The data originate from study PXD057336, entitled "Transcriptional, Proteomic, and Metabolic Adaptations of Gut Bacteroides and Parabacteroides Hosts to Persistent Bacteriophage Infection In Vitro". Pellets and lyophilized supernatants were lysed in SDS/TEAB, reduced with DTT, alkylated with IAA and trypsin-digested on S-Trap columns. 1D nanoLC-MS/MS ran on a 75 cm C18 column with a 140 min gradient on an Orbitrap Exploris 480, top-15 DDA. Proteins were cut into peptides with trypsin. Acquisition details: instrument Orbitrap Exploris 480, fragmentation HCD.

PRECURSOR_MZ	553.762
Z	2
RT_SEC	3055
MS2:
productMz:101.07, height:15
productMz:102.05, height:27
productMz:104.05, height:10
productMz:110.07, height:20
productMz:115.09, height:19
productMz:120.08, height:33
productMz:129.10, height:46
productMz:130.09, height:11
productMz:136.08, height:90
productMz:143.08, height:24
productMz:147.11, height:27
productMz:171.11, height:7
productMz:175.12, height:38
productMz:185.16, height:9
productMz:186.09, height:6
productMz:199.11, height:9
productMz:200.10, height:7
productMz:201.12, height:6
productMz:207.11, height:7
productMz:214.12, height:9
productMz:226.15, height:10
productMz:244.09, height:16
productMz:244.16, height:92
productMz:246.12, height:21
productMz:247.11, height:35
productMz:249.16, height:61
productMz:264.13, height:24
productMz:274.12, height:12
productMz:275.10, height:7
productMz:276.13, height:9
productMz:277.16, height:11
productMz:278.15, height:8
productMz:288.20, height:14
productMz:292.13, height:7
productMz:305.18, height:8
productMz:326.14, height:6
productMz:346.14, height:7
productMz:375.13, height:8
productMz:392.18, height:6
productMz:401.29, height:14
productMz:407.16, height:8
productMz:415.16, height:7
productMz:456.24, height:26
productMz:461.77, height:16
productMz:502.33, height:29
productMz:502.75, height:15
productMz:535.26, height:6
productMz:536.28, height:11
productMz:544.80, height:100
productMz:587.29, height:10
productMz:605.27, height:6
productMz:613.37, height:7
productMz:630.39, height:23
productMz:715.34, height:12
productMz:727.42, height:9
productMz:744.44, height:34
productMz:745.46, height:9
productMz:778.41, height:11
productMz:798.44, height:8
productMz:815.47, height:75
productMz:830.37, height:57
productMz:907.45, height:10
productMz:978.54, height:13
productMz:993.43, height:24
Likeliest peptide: LYDQMPDPK (prob. 0.99)
Mods: none | Share of listed intensity explained: 39% | Bonds covered: 6 of 8 | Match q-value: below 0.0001 | Stretches of unproven order: Q4-M5, P6-D7
Assigned peaks: y1 = 147.11, y2 = 244.16, y4 = 456.24, y6 = 715.34, y7 = 830.37, y8 = 993.43, b2 = 277.16, b3 = 392.18, y1-H2O = 129.10, y1-NH3 = 130.09, y2-H2O = 226.15, a2 = 249.16, int. DQM = 375.13, int. YDQ = 407.16, imm Q = 101.07, imm M = 104.05, imm Y = 136.08
Likely also present: QYANQTLLR (2+), giving y1 = 175.12, y2 = 288.20, b2 = 292.13, y3 = 401.29, y4 = 502.33, y5 = 630.39, y6 = 744.44, y7 = 815.47, y8 = 978.54